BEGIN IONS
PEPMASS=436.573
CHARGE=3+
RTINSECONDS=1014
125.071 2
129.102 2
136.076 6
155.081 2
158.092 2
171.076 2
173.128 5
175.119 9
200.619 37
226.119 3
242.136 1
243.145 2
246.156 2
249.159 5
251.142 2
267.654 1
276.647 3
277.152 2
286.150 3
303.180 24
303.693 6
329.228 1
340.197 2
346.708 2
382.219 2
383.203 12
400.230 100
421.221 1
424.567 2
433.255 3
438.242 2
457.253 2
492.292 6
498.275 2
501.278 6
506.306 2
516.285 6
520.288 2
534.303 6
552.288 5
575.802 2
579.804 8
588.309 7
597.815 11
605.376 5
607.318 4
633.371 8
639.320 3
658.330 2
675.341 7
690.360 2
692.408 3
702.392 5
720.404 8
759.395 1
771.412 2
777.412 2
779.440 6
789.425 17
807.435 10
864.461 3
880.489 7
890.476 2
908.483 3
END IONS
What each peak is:
y1: 175.119
y2: 246.156
y3: 303.180
y4: 400.230
y4^2: 200.619
y5: 501.278
y5^2: 251.142
y6: 588.309
y7: 675.341
y10^2: 516.285
y11^2: 597.815
b2: 277.152
b3: 433.255
b4: 534.303
b4^2: 267.654
b5: 633.371
b6: 720.404
b7: 807.435
b8: 908.483
y1-NH3: 158.092
y3-NH3: 286.150
y4-H2O: 382.219
y4-NH3: 383.203
y5-H2O^2: 242.136
b6-H2O: 702.392
b7-H2O: 789.425
b8-H2O: 890.476
a2: 249.159
a4: 506.306
a5: 605.376
a6: 692.408
a7: 779.440
a8: 880.489
internal-PG: 155.081
internal-PGA: 226.119
internal-YRT: 421.221
internal-YRTV: 520.288
Imm-Y: 136.076
Best candidate: LYRTVSSTPGAR
Assignment confidence: confident
PTMs: none
Formula: C56H94N18O18
Measured neutral mass: 1306.697 Da
Residues whose order the peaks leave open: none

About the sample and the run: Sample details: run type: standard. Fragmentation by HCD. The peptides are synthetic standards.